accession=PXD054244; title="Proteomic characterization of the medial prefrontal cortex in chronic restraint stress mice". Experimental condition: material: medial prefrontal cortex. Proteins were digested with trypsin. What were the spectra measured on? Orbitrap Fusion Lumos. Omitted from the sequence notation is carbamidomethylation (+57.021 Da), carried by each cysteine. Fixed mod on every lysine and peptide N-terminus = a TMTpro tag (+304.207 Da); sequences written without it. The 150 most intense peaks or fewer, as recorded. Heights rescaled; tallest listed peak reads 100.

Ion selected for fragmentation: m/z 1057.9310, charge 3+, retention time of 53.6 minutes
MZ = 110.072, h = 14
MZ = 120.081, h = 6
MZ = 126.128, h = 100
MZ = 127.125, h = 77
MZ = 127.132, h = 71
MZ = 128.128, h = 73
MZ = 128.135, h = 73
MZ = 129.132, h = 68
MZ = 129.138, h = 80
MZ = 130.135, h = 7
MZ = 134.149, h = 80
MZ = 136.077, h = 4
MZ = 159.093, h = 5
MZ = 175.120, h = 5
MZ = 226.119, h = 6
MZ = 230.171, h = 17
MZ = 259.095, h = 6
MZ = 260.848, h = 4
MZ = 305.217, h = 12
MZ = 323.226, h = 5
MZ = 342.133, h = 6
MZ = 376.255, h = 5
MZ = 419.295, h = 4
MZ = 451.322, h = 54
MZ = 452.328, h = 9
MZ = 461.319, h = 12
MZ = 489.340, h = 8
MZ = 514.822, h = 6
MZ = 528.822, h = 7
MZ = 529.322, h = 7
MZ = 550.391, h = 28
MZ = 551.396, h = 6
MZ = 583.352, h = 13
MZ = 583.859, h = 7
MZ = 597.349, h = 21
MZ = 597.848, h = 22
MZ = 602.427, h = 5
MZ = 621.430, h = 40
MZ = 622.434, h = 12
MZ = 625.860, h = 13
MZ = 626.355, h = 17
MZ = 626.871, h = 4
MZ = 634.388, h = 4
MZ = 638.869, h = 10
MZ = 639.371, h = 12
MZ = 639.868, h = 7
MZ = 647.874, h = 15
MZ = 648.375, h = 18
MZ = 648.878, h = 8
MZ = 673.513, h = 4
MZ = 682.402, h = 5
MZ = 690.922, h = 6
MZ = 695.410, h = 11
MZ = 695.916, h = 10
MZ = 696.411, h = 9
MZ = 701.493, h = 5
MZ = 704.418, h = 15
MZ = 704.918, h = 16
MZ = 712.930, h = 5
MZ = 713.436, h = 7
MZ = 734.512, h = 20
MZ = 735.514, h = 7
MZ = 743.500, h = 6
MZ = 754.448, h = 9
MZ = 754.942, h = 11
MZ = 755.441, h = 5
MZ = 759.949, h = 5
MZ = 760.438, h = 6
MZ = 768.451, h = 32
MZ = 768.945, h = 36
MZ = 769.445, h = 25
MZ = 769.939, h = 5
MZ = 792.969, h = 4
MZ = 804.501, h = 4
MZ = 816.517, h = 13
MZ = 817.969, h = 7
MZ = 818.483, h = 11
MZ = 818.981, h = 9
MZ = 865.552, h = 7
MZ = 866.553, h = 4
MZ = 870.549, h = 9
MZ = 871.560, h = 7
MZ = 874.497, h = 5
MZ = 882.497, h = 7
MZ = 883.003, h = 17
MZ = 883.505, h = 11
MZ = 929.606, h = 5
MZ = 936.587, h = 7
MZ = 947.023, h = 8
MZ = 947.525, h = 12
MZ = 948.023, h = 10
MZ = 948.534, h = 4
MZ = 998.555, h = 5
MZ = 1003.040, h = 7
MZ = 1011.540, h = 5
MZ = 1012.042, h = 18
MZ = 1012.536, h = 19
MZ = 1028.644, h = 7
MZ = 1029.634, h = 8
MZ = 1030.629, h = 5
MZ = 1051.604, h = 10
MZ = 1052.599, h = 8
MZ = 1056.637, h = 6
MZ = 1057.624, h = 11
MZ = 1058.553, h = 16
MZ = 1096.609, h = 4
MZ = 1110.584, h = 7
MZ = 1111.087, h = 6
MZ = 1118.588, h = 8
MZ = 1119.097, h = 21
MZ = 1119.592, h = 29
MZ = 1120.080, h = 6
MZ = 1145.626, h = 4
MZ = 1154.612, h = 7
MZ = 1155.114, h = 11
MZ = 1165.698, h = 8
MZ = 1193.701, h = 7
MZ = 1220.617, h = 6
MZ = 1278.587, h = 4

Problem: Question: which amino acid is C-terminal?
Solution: Lysine, i.e. K.

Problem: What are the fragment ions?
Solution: imm(H) (110.072); reporter (126.128); reporter (127.125); reporter (127.132); reporter (128.128); reporter (128.135); reporter (129.132); reporter (129.138); reporter (130.135); reporter (134.149); imm(W) (159.093); internal EE (259.095); tag ion (305.217); y1 (451.322); y1 M+1 (452.328); b1 (461.319); b6 2+ (528.822); b6 2+ M+1 (529.322); y2 (550.391); y2 M+1 (551.396); b7 2+ (597.349); b7 2+ M+1 (597.848); y3 (621.430); y3 M+1 (622.434); b8-H2O 2+ (638.869); b8-NH3 2+ (639.371); b8-NH3 2+ M+1 (639.868); b8 2+ (647.874); b8 2+ M+1 (648.375); b8 2+ M+2 (648.878); b9-H2O 2+ (695.410); b9-H2O 2+ M+1 (695.916); b9-H2O 2+ M+2 (696.411); b9 2+ (704.418); b9 2+ M+1 (704.918); y4 (734.512); y4 M+1 (735.514); b10 2+ (768.451); b11 2+ (817.969); y5 (865.552); y5 M+1 (866.553); b5 (870.549); b5 M+1 (871.560); b12 2+ (882.497); y6 (936.587); b13 2+ (947.023); b13 2+ M+1 (947.525); b13 2+ M+2 (948.023); b14-NH3 2+ (1003.040); b14 2+ (1011.540); y7 (1051.604); y7 M+1 (1052.599); b16 2+ (1118.588); b16 2+ M+1 (1119.097); b16 2+ M+2 (1119.592); a7 (1165.698); b7 (1193.701)

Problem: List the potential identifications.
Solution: RPIAQWHTLQVEEEVDAMLAVK (strong)

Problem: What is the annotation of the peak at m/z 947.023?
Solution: Peak m/z 947.023 -> b13 2+: the first 13 residues (RPIAQWHTLQVEE), charge 2+.

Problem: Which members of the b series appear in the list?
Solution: b1, b5, b6, b7, b8, b9, b10, b11, b12, b13, b14 and b16.